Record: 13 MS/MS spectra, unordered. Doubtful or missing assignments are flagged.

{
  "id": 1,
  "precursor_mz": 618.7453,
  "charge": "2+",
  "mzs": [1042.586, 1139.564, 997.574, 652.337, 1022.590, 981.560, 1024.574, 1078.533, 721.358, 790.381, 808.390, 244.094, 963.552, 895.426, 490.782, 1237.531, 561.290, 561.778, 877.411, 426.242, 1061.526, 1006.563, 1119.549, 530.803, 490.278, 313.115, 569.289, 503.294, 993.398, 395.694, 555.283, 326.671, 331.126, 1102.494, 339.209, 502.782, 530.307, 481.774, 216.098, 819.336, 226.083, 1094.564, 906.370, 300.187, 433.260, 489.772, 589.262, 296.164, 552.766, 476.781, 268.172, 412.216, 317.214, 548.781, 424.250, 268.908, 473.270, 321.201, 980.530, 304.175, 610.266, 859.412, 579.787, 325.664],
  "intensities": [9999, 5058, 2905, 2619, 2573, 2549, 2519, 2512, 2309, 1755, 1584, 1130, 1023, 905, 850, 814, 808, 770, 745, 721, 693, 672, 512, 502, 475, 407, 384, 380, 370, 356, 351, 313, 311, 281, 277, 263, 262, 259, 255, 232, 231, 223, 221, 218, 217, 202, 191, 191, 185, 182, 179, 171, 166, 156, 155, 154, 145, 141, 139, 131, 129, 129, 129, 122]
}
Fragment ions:
ion	m/z
y2	268.172
y3	339.209
y4	426.242
y5	555.283
y6	652.337
y6 2+	326.671
y7	819.336
y8	906.370
y9	993.398
b3	244.094
b4	331.126
y3-H2O	321.201
y7-H3PO4	721.358
y8-H3PO4	808.390
y9-H3PO4	895.426
b3-H2O	226.083
b4-H2O	313.115
a3	216.098
Putative peptide: DGASSS(ph)PESASR(+6) - 0.99
Elemental formula: C37[13C]6H72N15O25P | Monoisotopic mass: 1235.4763 Da | Matched intensity: 22% | Bonds covered: 8 of 11 | From protein: Transcription cofactor vestigial-like protein 4 (VGLL4, Q14135) | Taxon: Homo sapiens | Observed mass: 1235.476 Da

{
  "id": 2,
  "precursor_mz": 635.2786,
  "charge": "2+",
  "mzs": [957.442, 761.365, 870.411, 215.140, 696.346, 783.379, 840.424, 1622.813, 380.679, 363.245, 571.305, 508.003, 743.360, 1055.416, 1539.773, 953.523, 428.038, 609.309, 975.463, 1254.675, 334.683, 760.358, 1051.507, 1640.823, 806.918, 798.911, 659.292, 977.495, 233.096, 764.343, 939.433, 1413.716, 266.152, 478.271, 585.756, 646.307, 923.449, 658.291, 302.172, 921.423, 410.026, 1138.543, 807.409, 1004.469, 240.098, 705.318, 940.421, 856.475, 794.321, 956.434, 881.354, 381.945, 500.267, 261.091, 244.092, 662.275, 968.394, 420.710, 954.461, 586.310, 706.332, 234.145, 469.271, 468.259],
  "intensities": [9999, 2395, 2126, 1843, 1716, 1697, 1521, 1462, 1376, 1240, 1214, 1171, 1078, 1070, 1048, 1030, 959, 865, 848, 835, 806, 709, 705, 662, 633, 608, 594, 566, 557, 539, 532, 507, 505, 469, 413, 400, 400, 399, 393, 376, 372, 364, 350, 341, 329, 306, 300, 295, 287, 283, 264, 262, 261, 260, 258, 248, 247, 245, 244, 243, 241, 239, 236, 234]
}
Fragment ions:
ion	m/z
y6	794.321
y7	881.354
y8	968.394
y9	1055.416
b2	215.140
b3	302.172
y3-H3PO4	363.245
y4-H3PO4	478.271
y5-H3PO4	609.309
y6-H3PO4	696.346
y7-H3PO4	783.379
y8-H3PO4	870.411
y9-H3PO4	957.442
Putative peptide: TLSSSSMDLS(ph)R(+6) - 0.99
Elemental formula: C40[13C]6H83N14O23PS | Monoisotopic mass: 1268.5415 Da | Matched intensity: 42% | Bonds covered: 4 of 10 | From protein: Kinesin light chain 2 (KLC2, Q9H0B6) | Taxon: Homo sapiens | Observed mass: 1268.543 Da

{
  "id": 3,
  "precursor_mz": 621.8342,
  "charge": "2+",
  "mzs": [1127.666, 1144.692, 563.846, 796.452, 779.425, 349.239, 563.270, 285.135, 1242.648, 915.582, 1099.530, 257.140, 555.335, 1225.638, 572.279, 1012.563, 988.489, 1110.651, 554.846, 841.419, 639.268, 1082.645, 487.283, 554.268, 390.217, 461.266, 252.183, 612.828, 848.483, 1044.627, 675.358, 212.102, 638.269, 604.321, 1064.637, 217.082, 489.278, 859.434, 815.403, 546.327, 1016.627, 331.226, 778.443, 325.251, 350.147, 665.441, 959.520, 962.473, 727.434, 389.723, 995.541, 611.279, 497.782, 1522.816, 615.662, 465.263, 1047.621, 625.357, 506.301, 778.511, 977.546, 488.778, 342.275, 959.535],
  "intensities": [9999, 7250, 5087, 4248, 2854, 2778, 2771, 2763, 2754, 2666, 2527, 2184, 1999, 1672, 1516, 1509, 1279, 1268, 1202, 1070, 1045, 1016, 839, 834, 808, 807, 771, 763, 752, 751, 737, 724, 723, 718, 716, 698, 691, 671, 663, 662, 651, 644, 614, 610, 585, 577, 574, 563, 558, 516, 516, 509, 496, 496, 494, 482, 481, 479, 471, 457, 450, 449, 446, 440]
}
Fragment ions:
ion	m/z
y2	252.183
y3	349.239
y3-H2O	331.226
y6-H3PO4	665.441
y7-H3PO4	778.511
y8-H3PO4	915.582
y8-H2O	995.541
y9-H3PO4	1016.627
b2-H2O	212.102
b3-NH3	350.147
b5-NH3	625.357
b7-H3PO4	796.452
b9-H3PO4 2+	497.782
precursor-H2O 2+	612.828
Putative peptide: QTHLR(+6)AT(ph)PTK(+4) - 0.99
Elemental formula: C43[13C]6H82[2H]4N17O18P | Monoisotopic mass: 1241.6527 Da | Matched intensity: 19% | Bonds covered: 2 of 9 | From protein: Zinc finger protein 574 (ZNF574, Q6ZN55) | Taxon: Homo sapiens | Observed mass: 1241.654 Da

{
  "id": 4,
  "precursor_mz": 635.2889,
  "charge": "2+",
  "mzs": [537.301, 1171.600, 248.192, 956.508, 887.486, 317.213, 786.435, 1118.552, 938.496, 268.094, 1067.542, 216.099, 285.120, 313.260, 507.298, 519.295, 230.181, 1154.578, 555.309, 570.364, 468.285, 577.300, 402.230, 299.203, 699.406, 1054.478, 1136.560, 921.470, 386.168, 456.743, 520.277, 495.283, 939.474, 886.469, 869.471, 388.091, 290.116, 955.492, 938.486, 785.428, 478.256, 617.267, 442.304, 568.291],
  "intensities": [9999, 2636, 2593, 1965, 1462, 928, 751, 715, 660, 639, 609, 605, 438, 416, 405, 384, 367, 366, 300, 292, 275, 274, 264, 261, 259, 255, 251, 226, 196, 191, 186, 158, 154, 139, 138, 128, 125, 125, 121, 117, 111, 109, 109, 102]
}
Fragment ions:
ion	m/z
y2	313.260
y3	442.304
y4	570.364
y5	699.406
y6	786.435
y7	887.486
y8	1054.478
b2	216.099
y7-H2O	869.471
y8-H3PO4	956.508
b3-H3PO4	285.120
b4-H3PO4	386.168
Putative peptide: SQS(ph)TSEQEK(+4)R(+6) - 0.98
Elemental formula: C39[13C]6H75[2H]4N16O24P | Monoisotopic mass: 1268.5643 Da | Matched intensity: 22% | Bonds covered: 7 of 9 | From protein: Breakpoint cluster region protein (BCR, P11274) | Taxon: Homo sapiens | Observed mass: 1268.563 Da

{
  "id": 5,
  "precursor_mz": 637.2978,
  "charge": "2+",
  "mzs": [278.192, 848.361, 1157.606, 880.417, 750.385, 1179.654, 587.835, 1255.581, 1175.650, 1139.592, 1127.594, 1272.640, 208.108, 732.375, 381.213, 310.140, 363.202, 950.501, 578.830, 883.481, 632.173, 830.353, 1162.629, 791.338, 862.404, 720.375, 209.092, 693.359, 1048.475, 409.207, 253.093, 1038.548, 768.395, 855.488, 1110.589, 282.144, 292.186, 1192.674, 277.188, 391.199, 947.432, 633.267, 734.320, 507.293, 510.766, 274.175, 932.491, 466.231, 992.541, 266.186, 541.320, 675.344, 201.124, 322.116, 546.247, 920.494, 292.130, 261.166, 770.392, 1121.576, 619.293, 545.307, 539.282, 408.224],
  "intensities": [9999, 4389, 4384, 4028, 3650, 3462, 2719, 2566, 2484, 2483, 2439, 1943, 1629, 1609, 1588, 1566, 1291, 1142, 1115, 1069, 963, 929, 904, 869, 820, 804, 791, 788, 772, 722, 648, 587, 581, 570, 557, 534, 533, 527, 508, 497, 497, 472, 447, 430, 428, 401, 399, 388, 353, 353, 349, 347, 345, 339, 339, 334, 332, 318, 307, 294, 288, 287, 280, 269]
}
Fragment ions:
ion	m/z
y2	278.192
y4	546.247
y5	633.267
y6	734.320
y7	791.338
y8	848.361
y9	947.432
y10	1048.475
y2-NH3	261.166
y7-H3PO4	693.359
y8-H3PO4	750.385
y8-H2O	830.353
y10-H3PO4	950.501
b2-H2O	208.108
b2-NH3	209.092
b3-NH3	310.140
b4-H2O	408.224
b4-NH3	409.207
b5-NH3	466.231
Putative peptide: QPTVGGTSST(ph)PR(+6) - 0.80; else QPTVGGTSS(ph)TPR(+6) - 0.10
From protein: AT-rich interactive domain-containing protein 2 (ARID2, Q68CP9) | Taxon: Homo sapiens | Observed mass: 1272.581 Da

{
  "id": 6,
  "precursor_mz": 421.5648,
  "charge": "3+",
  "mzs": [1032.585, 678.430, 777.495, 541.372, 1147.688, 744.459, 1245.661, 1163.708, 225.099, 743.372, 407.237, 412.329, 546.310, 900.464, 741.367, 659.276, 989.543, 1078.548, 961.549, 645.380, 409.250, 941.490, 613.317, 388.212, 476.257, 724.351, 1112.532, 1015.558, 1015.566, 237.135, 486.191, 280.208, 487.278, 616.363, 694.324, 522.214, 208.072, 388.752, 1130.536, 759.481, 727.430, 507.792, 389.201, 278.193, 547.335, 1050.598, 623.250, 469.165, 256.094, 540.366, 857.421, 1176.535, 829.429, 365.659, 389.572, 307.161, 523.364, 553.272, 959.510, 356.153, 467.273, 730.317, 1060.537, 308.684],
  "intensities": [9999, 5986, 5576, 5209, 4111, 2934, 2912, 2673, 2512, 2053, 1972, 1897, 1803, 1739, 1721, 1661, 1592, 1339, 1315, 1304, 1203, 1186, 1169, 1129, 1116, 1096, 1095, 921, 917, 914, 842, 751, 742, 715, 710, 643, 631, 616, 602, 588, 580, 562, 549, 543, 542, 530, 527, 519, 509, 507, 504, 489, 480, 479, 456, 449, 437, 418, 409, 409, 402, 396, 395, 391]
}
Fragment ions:
ion	m/z
y3	412.329
y4	541.372
y5	678.430
y6	777.495
b4	486.191
y4-H2O	523.364
y6-H2O	759.481
y8-H3PO4	961.549
y9-H3PO4	1032.585
b4-H3PO4	388.212
b4-NH3	469.165
b5-H3PO4	487.278
b9-H3PO4 2+	507.792
VH internal	237.135
Putative peptide: K(+4)AS(ph)DVHEVR(+6)K(+4) - 0.99
Elemental formula: C43[13C]6H78[2H]8N17O19P | Monoisotopic mass: 1261.6727 Da | Matched intensity: 40% | Bonds covered: 4 of 9 | From protein: Pyruvate kinase PKM (PKM, P14618) | Taxon: Homo sapiens | Observed mass: 1261.673 Da

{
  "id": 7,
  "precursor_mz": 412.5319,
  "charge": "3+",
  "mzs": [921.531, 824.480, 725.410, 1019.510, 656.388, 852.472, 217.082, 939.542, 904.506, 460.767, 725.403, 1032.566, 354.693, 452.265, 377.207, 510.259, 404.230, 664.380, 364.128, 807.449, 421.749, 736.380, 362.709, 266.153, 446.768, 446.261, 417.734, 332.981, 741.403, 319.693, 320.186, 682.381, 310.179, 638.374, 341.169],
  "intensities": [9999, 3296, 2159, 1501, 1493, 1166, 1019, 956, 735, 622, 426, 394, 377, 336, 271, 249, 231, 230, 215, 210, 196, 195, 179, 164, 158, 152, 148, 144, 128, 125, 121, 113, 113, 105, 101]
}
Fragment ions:
ion	m/z
y2	310.179
y5	656.388
y8	1019.510
y8 2+	510.259
b2	217.082
y5-H2O	638.374
y5-H2O 2+	319.693
y5-NH3 2+	320.186
y6-H3PO4	725.410
y7-H3PO4	824.480
y8-H3PO4	921.531
PVS(ph) internal	364.128
Putative peptide: SEPVS(ph)PSR(+6)ER(+6) - 0.85; else SEPVSPS(ph)R(+6)ER(+6) - 0.10
Elemental formula: C34[13C]12H79N16O21P | Monoisotopic mass: 1234.5746 Da | Matched intensity: 73% | Bonds covered: 3 of 9 | From protein: Myocyte-specific enhancer factor 2D (MEF2D, Q14814) | Taxon: Homo sapiens | Observed mass: 1234.574 Da

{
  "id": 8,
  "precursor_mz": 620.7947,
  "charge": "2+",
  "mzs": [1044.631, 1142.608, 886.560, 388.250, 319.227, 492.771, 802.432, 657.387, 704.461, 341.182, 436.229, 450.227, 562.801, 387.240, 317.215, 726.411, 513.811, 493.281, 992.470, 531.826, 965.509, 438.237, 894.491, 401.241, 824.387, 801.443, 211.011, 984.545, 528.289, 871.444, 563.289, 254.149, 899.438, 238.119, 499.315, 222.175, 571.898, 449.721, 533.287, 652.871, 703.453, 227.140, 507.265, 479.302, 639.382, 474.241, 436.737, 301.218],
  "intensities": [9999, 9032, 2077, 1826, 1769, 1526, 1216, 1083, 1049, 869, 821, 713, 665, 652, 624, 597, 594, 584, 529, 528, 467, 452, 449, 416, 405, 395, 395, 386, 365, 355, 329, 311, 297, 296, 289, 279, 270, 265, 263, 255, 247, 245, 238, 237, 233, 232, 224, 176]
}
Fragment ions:
ion	m/z
y2	222.175
y3	319.227
y7	802.432
y3-H2O	301.218
y4-H3PO4	388.250
y7-H3PO4	704.461
y8-H3PO4	871.444
y8-H3PO4 2+	436.229
y9-H3PO4	984.545
y9-H3PO4 2+	492.771
y10-H3PO4 2+	528.289
b3-H2O	254.149
b4-H3PO4	341.182
b5-H3PO4	438.237
b7-H3PO4	657.387
b8-H3PO4	824.387
b10-H3PO4	992.470
Putative peptide: SALS(ph)PSK(+4)S(ph)PAK(+4) - 0.99
Elemental formula: C46H75[2H]8N13O22P2 | Monoisotopic mass: 1239.5753 Da | Matched intensity: 29% | Bonds covered: 3 of 10 | Observed mass: 1239.575 Da

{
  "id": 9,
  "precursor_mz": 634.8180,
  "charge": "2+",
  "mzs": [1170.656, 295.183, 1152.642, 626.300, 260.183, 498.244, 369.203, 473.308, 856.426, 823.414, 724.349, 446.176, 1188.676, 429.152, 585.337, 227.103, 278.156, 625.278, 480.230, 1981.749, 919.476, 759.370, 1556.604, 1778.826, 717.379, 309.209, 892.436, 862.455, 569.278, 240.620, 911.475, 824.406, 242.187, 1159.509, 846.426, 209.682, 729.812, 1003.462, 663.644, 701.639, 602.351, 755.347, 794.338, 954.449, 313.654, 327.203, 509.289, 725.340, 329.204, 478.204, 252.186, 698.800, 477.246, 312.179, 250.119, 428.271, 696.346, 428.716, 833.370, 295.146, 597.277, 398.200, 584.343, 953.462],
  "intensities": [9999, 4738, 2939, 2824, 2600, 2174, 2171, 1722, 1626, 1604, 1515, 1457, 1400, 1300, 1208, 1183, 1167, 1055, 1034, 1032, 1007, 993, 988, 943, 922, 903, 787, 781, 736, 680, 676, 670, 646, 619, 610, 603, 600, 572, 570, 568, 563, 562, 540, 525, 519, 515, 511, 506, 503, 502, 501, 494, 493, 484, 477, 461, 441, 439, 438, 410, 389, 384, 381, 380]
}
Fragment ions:
ion	m/z
y2	252.186
y3	309.209
y5	509.289
b2	260.183
y9-H3PO4	911.475
b3-H3PO4	329.204
b4-H3PO4	428.271
b8-H3PO4	862.455
b9-H3PO4	919.476
precursor-NH3 2+	626.300
Putative peptide: R(+6)PS(ph)VSFAEGTK(+4) - 0.80; else R(+6)PSVS(ph)FAEGTK(+4) - 0.15
From protein: Scavenger receptor class F member 1 (SCARF1, Q14162) | Taxon: Homo sapiens | Observed mass: 1267.621 Da

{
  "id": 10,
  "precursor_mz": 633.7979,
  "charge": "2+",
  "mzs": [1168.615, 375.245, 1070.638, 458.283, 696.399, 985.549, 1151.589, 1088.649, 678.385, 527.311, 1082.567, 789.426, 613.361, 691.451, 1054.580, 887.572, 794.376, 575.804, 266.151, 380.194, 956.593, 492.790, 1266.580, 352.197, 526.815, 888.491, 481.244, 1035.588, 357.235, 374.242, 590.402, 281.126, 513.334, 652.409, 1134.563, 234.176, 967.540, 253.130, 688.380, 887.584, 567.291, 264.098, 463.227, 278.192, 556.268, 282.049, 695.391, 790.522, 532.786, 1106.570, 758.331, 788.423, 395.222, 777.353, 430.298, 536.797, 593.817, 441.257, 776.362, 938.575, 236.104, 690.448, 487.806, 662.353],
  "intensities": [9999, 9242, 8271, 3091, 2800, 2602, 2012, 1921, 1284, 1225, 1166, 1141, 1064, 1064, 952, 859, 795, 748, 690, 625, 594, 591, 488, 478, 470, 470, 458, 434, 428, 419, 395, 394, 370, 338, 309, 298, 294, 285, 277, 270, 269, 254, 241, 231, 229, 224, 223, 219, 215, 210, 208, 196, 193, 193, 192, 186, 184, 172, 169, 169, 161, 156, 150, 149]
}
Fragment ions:
ion	m/z
y2	278.192
y3	375.245
y5	688.380
y6	789.426
y7	888.491
y8	985.549
b2	282.049
y3-H2O	357.235
y4-H3PO4	458.283
y5-H3PO4	590.402
y6-H3PO4	691.451
y7-H3PO4	790.522
y8-H3PO4	887.572
y8-H2O	967.540
y9-H3PO4	1054.580
b3-H3PO4	281.126
b4-H3PO4	380.194
b5-H3PO4	481.244
b6-H3PO4	613.361
b7-H3PO4	794.376
PVTK(+4) internal	430.298
Putative peptide: NS(ph)PVTK(+4)T(ph)PPR(+6) - 0.99
Elemental formula: C41[13C]6H79[2H]4N15O21P2 | Monoisotopic mass: 1265.5816 Da | Matched intensity: 39% | Bonds covered: 6 of 9 | From protein: Eukaryotic translation initiation factor 4E-binding protein 1 (EIF4EBP1, Q13541) | Taxon: Homo sapiens | Observed mass: 1265.581 Da

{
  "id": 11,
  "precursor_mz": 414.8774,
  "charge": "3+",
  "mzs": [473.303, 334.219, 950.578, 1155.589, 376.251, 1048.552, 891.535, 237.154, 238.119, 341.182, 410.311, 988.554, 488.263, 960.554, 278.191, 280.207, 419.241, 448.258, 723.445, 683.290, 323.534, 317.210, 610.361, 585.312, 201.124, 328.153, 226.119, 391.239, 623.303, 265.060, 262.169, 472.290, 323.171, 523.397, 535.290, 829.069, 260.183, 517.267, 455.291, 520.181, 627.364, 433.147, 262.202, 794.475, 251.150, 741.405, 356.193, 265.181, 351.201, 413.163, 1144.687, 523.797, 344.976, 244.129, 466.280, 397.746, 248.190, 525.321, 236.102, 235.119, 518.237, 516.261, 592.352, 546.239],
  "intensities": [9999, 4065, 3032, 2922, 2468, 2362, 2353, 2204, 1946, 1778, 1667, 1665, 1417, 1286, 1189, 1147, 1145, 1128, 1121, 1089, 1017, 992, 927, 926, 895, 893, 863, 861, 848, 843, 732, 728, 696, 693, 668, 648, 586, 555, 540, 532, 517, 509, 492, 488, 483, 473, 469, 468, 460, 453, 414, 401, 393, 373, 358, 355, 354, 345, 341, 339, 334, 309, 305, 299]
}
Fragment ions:
ion	m/z
y3	376.251
y4	473.303
y4 2+	237.154
y5	610.361
y6	723.445
y7	794.475
y7 2+	397.746
y8	891.535
b2	265.060
b5	520.181
y2-NH3	262.169
y4-H2O	455.291
y9-H2O	960.554
b6-H3PO4	535.290
PPQ internal	323.171
PALH internal	419.241
Putative peptide: S(ph)PSPALHPPQK(+4) - 0.55; else SPS(ph)PALHPPQK(+4) - 0.40
From protein: 3'-5' RNA helicase YTHDC2 (YTHDC2, Q9H6S0) | Taxon: Homo sapiens | Observed mass: 1241.610 Da

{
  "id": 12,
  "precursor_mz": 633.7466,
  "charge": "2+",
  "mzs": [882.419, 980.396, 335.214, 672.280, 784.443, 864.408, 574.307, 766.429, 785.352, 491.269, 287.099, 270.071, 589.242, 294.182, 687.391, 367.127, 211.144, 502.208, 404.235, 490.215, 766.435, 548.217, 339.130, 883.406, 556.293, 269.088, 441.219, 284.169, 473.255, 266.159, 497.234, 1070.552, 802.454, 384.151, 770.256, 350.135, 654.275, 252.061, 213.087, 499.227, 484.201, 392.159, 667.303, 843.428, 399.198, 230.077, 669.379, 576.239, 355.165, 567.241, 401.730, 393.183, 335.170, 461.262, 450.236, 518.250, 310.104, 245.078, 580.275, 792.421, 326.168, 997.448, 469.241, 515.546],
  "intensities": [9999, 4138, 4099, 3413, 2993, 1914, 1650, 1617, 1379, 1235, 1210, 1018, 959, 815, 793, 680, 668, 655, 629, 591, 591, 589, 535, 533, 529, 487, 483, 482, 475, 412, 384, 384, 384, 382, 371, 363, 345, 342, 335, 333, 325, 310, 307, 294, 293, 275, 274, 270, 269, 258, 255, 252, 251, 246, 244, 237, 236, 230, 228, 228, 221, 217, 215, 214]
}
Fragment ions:
ion	m/z
y3	335.214
y4	502.208
y5	589.242
y6	770.256
y8	980.396
y9 2+	548.217
b3	287.099
b4	384.151
b5	497.234
y4-H3PO4	404.235
y4-H2O	484.201
y5-H3PO4	491.269
y6-H3PO4	672.280
y7-H3PO4	785.352
y7-H3PO4 2+	393.183
y8-H3PO4	882.419
y9-H3PO4	997.448
y9-H3PO4 2+	499.227
b3-H2O	269.088
b3-NH3	270.071
b4-NH3	367.127
b6-H3PO4	580.275
b7-H3PO4	667.303
a5	469.241
PL internal	211.144
DP internal	213.087
ND internal	230.077
DPL internal	326.168
PLT(ph) internal	392.159
Putative peptide: GNDPLT(ph)SS(ph)PGR(+6) - 0.99
Elemental formula: C38[13C]6H75N15O24P2 | Monoisotopic mass: 1265.4786 Da | Matched intensity: 64% | Bonds covered: 7 of 10 | From protein: DNA replication licensing factor MCM2 (MCM2, P49736) | Taxon: Homo sapiens | Observed mass: 1265.479 Da

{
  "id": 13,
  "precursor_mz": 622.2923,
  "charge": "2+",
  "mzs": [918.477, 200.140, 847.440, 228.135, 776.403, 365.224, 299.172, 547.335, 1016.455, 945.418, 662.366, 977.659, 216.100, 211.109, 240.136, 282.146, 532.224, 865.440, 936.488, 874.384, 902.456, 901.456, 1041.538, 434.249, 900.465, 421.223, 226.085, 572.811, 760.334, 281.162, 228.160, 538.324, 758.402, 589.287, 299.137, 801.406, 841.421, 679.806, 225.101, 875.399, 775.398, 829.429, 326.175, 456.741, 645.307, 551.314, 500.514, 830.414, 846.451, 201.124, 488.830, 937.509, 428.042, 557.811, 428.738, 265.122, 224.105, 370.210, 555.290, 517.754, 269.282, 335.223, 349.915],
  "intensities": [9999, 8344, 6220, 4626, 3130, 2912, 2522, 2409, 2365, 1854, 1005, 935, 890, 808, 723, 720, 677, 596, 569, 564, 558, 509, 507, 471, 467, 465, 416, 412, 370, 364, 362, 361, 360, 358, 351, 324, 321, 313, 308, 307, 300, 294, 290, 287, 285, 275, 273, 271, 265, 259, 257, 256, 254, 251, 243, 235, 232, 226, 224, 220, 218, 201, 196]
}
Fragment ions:
ion	m/z
y3	365.224
y4	532.224
y5	645.307
y6	760.334
y7	874.384
y8	945.418
y9	1016.455
b2	228.135
b3	299.172
b4	370.210
y4-H3PO4	434.249
y5-H3PO4	547.335
y6-H3PO4	662.366
y7-H3PO4	776.403
y8-H3PO4	847.440
y9-H3PO4	918.477
b2-NH3	211.109
b3-H2O	281.162
b3-NH3	282.146
a2	200.140
Putative peptide: NLAANDLS(ph)PSR(+6) - 0.99
Elemental formula: C41[13C]6H81N16O21P | Monoisotopic mass: 1242.5701 Da | Matched intensity: 76% | Bonds covered: 7 of 10 | From protein: 5-cytosine rRNA methyltransferase NSUN4 (NSUN4, Q96CB9) | Taxon: Homo sapiens | Observed mass: 1242.570 Da

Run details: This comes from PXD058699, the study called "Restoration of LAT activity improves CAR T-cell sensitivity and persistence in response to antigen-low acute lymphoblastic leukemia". Sample from Homo sapiens. Proteins were proteolysed with trypsin. Which instrument? Q Exactive HF-X. Where isotope peaks gave a fragment's charge, it was converted to its singly charged m/z.